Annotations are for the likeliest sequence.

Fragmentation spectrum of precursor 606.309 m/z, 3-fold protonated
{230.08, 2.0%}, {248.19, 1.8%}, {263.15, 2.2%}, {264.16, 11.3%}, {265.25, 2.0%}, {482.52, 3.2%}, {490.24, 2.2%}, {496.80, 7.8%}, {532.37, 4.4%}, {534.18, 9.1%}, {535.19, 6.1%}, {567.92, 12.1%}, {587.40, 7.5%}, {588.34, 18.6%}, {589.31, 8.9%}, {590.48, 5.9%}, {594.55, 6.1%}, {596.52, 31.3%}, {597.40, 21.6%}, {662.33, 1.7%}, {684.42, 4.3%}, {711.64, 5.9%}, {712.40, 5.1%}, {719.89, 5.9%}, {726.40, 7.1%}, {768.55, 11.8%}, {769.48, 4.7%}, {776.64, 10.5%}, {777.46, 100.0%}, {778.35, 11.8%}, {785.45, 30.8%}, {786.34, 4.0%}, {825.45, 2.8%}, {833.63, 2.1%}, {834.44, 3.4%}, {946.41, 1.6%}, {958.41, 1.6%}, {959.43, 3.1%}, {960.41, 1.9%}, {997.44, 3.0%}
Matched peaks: [(264.16, "y2"), (726.40, "y6"), (825.45, "y7"), (785.45, "y13^2+"), (567.92, "y14^3+"), (248.19, "b2"), (496.80, "b8^2+"), (684.42, "b11^2+"), (719.89, "b12^2+"), (777.46, "b13^2+"), (230.08, "b2-H2O"), (768.55, "b13-H2O^2+")]
Best candidate: DK[Label:2H(4)]FNEC[Carbamidomethyl]GHVLYADIK[Label:2H(4)] - 0.99
Backbone bonds with an ion: 7 of 14
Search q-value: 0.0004
Protein: Heterogeneous nuclear ribonucleoprotein M (HNRNPM, P52272)
Protein positions: 671-685
Protein's organism: Homo sapiens
Observed mass: 1815.905 Da

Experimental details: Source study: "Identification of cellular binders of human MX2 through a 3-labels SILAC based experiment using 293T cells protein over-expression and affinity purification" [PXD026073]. Species sampled: Homo sapiens. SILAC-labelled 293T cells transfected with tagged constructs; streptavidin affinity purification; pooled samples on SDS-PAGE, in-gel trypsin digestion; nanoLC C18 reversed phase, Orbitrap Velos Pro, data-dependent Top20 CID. Conditions of this sample: strain: 293T; material: cell lysate; extract: streptavidin affinity purification. Protease for the digest: trypsin. The spectra were recorded on LTQ Orbitrap Velos. The fragment scans are low resolution (about ±0.5 m/z).